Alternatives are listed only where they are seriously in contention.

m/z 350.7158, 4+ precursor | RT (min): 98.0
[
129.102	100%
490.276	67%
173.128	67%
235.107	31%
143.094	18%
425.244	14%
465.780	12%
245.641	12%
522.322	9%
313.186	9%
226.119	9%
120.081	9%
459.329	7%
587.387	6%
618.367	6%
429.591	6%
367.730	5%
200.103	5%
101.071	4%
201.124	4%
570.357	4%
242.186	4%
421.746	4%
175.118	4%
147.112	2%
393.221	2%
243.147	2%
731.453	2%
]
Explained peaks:
- y1 +R, 175.118
- y3 +AF, 393.221
- y4 +P, 490.276
- y4 2+, 245.641
- y5 +K, 618.367
- y6 +L, 731.453
- y8 2+ +AQ, 465.780
- y9 2+ +I, 522.322
- y11 3+ +DK, 429.591
- y7-NH3 2+, 421.746
- a2, 201.124
- internal IAQ, 313.186
- immonium Q, 101.071
- immonium F, 120.081
Matches:
1. LDKIAQLKPAFR - secure
Mods: none; Matched intensity: 36%; Organism: Pseudomonas putida; Precursor neutral mass: 1398.834 Da; Stretches of unproven order: D2-K3, A5-Q6, A10-F11

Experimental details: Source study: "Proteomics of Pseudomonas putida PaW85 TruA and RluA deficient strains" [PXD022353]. Material from Pseudomonas putida KT2440 was analysed. Recorded for this sample: strain: PaW85 (KT2440 isogenic); material: whole cells; genotype: wild type; medium: M9 glucose + casamino acids; time: mid-log phase. Proteins were subjected to digestion with trypsin. Recorded on LTQ Orbitrap XL.